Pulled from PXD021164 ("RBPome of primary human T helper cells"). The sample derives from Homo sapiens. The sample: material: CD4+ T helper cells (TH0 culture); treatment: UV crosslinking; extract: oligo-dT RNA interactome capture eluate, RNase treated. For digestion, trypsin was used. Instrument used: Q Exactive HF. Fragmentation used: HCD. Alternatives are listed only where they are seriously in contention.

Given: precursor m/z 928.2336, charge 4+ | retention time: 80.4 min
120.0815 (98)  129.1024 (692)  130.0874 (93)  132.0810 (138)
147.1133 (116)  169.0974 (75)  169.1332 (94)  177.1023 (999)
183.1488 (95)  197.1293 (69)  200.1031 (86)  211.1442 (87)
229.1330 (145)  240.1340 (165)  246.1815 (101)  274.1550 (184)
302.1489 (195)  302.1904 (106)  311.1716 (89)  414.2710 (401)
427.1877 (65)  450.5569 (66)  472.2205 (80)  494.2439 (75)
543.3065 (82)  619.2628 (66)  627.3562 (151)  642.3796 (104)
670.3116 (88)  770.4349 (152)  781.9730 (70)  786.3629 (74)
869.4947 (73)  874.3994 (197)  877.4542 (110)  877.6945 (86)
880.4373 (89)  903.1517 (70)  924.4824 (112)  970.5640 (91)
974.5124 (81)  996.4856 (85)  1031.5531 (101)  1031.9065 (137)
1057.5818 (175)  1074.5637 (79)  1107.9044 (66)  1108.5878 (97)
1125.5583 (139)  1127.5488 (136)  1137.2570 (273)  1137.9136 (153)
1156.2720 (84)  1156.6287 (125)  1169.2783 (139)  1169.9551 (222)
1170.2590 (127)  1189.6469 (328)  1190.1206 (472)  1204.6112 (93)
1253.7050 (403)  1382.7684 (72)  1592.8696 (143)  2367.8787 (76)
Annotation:
147.1133,y1 +K
246.1815,y2 +V
414.2710,y4 +PA
543.3065,y5 +E
642.3796,y6 +V
770.4349,y7 +Q
869.4947,y8 +V
970.5640,y9 +T
1057.5818,y10 +S
1253.7050,y12 +PV
627.3562,y12++
1382.7684,y13 +E
1592.8696,y15 +PL
1189.6469,y22++
1107.9044,y31+++
1169.2783,y33+++ +PS
302.1489,b2 +[Carbamidomethyl]-FP
619.2628,b5 +STE
880.4373,b16++
129.1024,y1-H2O
130.0874,y1-NH3
472.2205,b4-H2O
874.3994,b8-H2O
177.1023,a1
274.1550,a2
169.0974,int(PA)
169.1332,int(PV-CO)
183.1488,int(PL-CO)
197.1293,int(PV)
200.1031,int(AQ)
211.1442,int(PL)
120.0815,imm F
ID: [Carbamidomethyl]-FPSTETATLAQKPSQDTEKPLEPVSTVQVEPAVK (80%)
Neutral mass: 3708.905 Da